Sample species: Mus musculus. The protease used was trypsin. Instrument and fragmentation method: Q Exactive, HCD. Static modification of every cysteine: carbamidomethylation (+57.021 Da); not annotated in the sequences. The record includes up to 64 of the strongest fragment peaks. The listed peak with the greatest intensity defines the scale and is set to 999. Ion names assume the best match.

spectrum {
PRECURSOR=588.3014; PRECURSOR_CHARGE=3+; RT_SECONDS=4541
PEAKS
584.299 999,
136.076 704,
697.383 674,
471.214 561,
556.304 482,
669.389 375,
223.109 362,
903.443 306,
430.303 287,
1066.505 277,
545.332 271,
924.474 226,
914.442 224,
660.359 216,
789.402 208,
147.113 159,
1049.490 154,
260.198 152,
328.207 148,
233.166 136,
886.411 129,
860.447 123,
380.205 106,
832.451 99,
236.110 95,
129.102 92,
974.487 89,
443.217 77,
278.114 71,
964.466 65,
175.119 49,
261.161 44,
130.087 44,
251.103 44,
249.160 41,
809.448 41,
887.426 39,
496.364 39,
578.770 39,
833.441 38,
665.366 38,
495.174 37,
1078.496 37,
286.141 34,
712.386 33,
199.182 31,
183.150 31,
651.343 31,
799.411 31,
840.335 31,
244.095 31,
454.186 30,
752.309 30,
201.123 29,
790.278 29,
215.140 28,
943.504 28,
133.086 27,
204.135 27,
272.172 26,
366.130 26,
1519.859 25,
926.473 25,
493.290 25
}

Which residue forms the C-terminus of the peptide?
That is lysine (K).

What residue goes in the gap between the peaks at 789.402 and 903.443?
Gap: 114.041 | Match: asparagine (N) | Residue mass: 114.043

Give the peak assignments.
584.299 is b5 | 136.076 is imm(Y) | 697.383 is b6 | 471.214 is b4 | 556.304 is a5 | 669.389 is a6 | 903.443 is y8 | 430.303 is y4 | 1066.505 is y9 | 545.332 is y5 | 660.359 is y6 | 789.402 is y7 | 147.113 is y1 | 1049.490 is y9-NH3 | 260.198 is y2 | 886.411 is y8-NH3 | 860.447 is b7 | 832.451 is a7 | 236.110 is b4++ | 129.102 is y1-H2O | 974.487 is b8 | 443.217 is y8-H2O++ | 278.114 is int YN | 130.087 is y1-NH3 | 286.141 is int N[Deamidated]GI | 244.095 is int NE | 454.186 is b4-NH3

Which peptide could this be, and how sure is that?
RGPCIIYNEDN[Deamidated]GIIK
Confidence in the match: high

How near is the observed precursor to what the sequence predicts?
Referenced to the computed m/z of 588.2979, the error is +5.9 ppm.

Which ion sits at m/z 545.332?
The peak at m/z 545.332 is the ion y5, which here means the last 5 residues (NGIIK), charge 1+.

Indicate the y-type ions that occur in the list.
y1, y2, y4, y5, y6, y7, y8 and y9.

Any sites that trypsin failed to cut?
It contains 1, located after R1.